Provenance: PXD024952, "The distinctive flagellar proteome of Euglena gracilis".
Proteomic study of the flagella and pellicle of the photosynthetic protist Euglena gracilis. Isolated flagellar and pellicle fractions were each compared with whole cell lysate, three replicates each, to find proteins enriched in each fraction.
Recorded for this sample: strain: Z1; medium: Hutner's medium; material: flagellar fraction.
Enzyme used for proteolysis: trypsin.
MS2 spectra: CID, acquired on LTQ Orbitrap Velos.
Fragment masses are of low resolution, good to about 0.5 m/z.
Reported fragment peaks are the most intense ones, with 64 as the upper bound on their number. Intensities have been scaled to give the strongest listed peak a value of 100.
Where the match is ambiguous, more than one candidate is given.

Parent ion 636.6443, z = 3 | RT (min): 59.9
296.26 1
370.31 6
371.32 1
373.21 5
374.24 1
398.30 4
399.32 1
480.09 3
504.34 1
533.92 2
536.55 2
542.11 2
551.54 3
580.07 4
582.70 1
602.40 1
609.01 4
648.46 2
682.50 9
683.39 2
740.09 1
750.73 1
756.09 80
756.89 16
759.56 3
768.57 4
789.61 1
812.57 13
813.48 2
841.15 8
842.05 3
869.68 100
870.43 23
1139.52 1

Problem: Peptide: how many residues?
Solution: 17 residues long.

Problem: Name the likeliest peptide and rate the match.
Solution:
#1 GLGGIFFDDLNDRDPEK 99%

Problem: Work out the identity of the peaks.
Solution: a(5) at 370.31, y(3) at 373.21, y(3) M+1 at 374.24, b(5) at 398.30, b(5) M+1 at 399.32, y(9)++ at 551.54, y(15)+++ at 580.07, y(10)++ at 609.01, y(11)++ at 682.50, y(12)++ at 756.09, b(14)++ at 768.57, y(13)++ at 812.57, y(14)++ at 841.15, y(15)++ at 869.68